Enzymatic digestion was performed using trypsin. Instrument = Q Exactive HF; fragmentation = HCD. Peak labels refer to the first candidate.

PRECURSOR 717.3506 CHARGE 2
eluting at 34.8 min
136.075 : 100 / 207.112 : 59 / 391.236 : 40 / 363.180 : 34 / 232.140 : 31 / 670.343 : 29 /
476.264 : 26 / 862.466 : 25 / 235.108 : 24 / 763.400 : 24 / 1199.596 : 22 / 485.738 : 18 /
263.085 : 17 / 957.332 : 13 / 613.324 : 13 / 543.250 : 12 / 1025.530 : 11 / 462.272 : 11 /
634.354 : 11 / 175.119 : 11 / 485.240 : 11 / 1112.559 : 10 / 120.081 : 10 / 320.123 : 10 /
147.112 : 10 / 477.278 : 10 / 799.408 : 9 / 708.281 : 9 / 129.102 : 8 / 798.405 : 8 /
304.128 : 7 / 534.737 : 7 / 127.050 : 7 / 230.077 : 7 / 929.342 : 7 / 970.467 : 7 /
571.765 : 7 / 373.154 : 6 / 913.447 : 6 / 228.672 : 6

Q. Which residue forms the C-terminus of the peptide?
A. K (lysine).

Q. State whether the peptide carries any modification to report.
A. No modification to report.

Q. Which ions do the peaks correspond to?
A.
y1 147.112
y3 391.236
y4 462.272
y6 634.354
y7 763.400
y8 862.466
y9 1025.530
y10 1112.559
y11 1199.596
b2 235.108
y1-H2O 129.102
b3-H2O 304.128
a2 207.112
imm. F 120.081
imm. Y 136.075

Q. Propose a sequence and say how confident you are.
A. AYSSYVEATAPFK
Est. probability: 99%

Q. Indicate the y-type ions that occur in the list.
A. y1, y3, y4, y6, y7, y8, y9, y10 and y11.

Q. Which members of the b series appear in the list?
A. b2.